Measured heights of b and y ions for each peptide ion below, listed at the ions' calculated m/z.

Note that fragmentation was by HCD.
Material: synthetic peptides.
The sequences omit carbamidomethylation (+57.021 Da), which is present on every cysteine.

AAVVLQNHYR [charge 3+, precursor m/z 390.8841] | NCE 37
  pk 143.081 38 b2+
  pk 175.119 51 y1+
  pk 238.124 7 y3++
  pk 242.150 21 b3+
  pk 295.146 3 y4++
  pk 338.182 44 y2+
  pk 341.218 2 b4+
  pk 359.175 6 y5++
  pk 415.717 22 y6++
  pk 465.251 10 y7++
  pk 475.241 33 y3+
  pk 589.284 83 y4+
  pk 717.343 100 y5+
  pk 830.427 89 y6+
  pk 929.495 20 y7+

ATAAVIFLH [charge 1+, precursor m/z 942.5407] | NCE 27
  pk 156.077 68 y1+
  pk 244.129 7 b3+
  pk 269.161 48 y2+
  pk 315.166 48 b4+
  pk 414.235 88 b5+
  pk 416.229 100 y3+
  pk 527.319 84 b6+
  pk 529.313 52 y4+
  pk 628.382 16 y5+
  pk 674.387 85 b7+
  pk 699.419 8 y6+
  pk 770.456 10 y7+
  pk 787.471 35 b8+

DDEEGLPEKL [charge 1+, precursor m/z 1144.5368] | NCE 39
  pk 231.061 43 b2+
  pk 260.197 100 y2+
  pk 360.104 24 b3+
  pk 389.239 13 y3+
  pk 486.292 39 y4+
  pk 489.146 5 b4+
  pk 546.168 9 b5+
  pk 599.376 2 y5+

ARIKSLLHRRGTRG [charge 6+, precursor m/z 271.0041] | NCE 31
  pk 228.146 45 b2+
  pk 232.140 26 y2+
  pk 234.809 13 y6+++
  pk 273.659 32 y5++
  pk 278.682 19 b5++
  pk 280.495 100 y7+++
  pk 318.190 37 y8+++
  pk 341.230 9 b3+
  pk 351.710 3 y6++
  pk 355.884 16 y9+++
  pk 384.895 18 y10+++
  pk 390.210 10 y4+
  pk 420.239 4 y7++
  pk 469.325 18 b4+
  pk 476.781 3 y8++
  pk 538.346 10 b9++
  pk 546.311 4 y5+
  pk 556.357 10 b5+

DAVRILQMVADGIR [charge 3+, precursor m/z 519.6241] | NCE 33
  pk 175.119 10 y1+
  pk 187.071 9 b2+
  pk 221.624 1 b4++
  pk 278.166 2 b5++
  pk 286.140 1 b3+
  pk 334.708 4 b6++
  pk 345.224 45 y3+
  pk 398.737 12 b7++
  pk 442.241 9 b4+
  pk 460.251 27 y4+
  pk 464.258 4 b8++
  pk 531.289 100 y5+
  pk 555.325 13 b5+
  pk 630.357 33 y6+
  pk 636.366 7 y11++
  pk 668.409 25 b6+
  pk 685.900 12 y12++
  pk 761.397 25 y7+
  pk 796.468 61 b7+
  pk 889.456 3 y8+
  pk 927.508 44 b8+
  pk 1026.576 3 b9+

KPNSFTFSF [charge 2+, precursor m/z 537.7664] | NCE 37
  pk 166.086 100 y1+
  pk 226.155 6 b2+
  pk 253.118 51 y2+
  pk 340.198 2 b3+
  pk 400.187 3 y3+
  pk 427.230 5 b4+
  pk 574.298 13 b5+
  pk 675.346 36 b6+
  pk 822.414 24 b7+
  pk 909.446 9 b8+

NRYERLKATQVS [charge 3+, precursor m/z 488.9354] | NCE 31
  pk 106.050 15 y1+
  pk 205.118 10 y2+
  pk 360.183 3 b5++
  pk 416.725 3 b6++
  pk 480.772 4 b7++
  pk 516.296 6 y9++
  pk 566.815 8 b9++
  pk 630.844 100 b10++
  pk 680.378 16 b11++
  pk 719.358 37 b5+

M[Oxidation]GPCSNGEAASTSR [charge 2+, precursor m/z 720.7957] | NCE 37
  pk 175.119 12 y1+
  pk 205.064 14 b2+
  pk 262.151 9 y2+
  pk 302.117 9 b3+
  pk 363.199 8 y3+
  pk 450.231 26 y4+
  pk 462.148 4 b4+
  pk 521.268 26 y5+
  pk 570.241 4 y11++
  pk 592.305 54 y6+
  pk 618.767 30 y12++
  pk 647.278 1 y13++
  pk 721.348 17 y7+
  pk 778.369 72 y8+
  pk 892.412 57 y9+
  pk 979.444 100 y10+
  pk 1139.475 46 y11+
  pk 1236.527 23 y12+
  pk 1293.549 14 y13+

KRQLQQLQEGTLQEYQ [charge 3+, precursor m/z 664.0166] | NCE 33
  pk 147.076 100 y1+
  pk 285.203 6 b2+
  pk 310.140 23 y2+
  pk 391.735 3 b6++
  pk 413.262 3 b3+
  pk 448.277 7 b7++
  pk 512.307 16 b8++
  pk 526.346 8 b4+
  pk 576.828 16 b9++
  pk 605.339 20 b10++
  pk 654.405 16 b5+
  pk 655.862 93 b11++
  pk 712.404 57 b12++
  pk 776.434 65 b13++
  pk 782.463 11 b6+
  pk 840.955 84 b14++
  pk 895.547 14 b7+
  pk 922.487 9 b15++
  pk 1023.606 9 b8+
  pk 1152.648 10 b9+
  pk 1423.802 5 b12+

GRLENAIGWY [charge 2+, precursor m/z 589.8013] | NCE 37
  pk 182.081 33 y1+
  pk 214.130 5 b2+
  pk 321.172 3 b6++
  pk 327.214 2 b3+
  pk 368.160 6 y2+
  pk 456.257 11 b4+
  pk 499.264 3 b9++
  pk 570.299 19 b5+
  pk 641.337 70 b6+
  pk 754.421 34 b7+
  pk 811.442 100 b8+
  pk 997.521 6 b9+

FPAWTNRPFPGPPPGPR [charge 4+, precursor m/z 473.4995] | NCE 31
  pk 175.119 5 y1+
  pk 213.627 2 y4++
  pk 245.128 12 b2+
  pk 262.153 10 y5++
  pk 272.172 3 y2+
  pk 310.679 8 y6++
  pk 316.166 6 b3+
  pk 329.193 7 y3+
  pk 426.246 100 y4+
  pk 485.748 2 b8++
  pk 523.299 67 y5+
  pk 559.283 7 b9++
  pk 620.352 3 y6+
  pk 636.320 42 b11++
  pk 677.373 2 y7+
  pk 873.437 1 b7+

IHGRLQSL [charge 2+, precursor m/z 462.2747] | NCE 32
  pk 110.071 15 Imm-H
  pk 132.102 3 y1+
  pk 219.134 4 y2+
  pk 251.150 16 b2+
  pk 353.211 3 b6++
  pk 396.727 5 b7++
  pk 405.733 100 y7++
  pk 464.273 2 b4+
  pk 616.378 2 y5+
  pk 673.399 68 y6+
  pk 705.415 2 b6+
  pk 810.458 14 y7+

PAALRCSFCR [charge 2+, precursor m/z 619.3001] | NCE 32
  pk 169.097 65 b2+
  pk 175.119 100 y1+
  pk 240.134 62 b3+
  pk 335.150 9 y2+
  pk 353.218 9 b4+
  pk 482.218 15 y3+
  pk 509.319 16 b5+
  pk 532.244 8 b9++
  pk 535.255 10 y8++
  pk 569.250 18 y4+
  pk 729.281 58 y5+
  pk 756.382 9 b7+
  pk 903.451 27 b8+
  pk 1063.481 21 b9+

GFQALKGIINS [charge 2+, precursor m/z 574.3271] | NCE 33
  pk 106.050 31 y1+
  pk 205.097 47 b2+
  pk 220.093 87 y2+
  pk 333.156 54 b3+
  pk 404.193 55 b4+
  pk 408.242 2 b8++
  pk 503.282 3 y5+
  pk 517.277 31 b5+
  pk 631.377 26 y6+
  pk 645.372 8 b6+
  pk 702.393 36 b7+
  pk 744.461 24 y7+
  pk 815.499 100 y8+
  pk 928.561 29 b9+
  pk 943.557 8 y9+
  pk 1042.604 2 b10+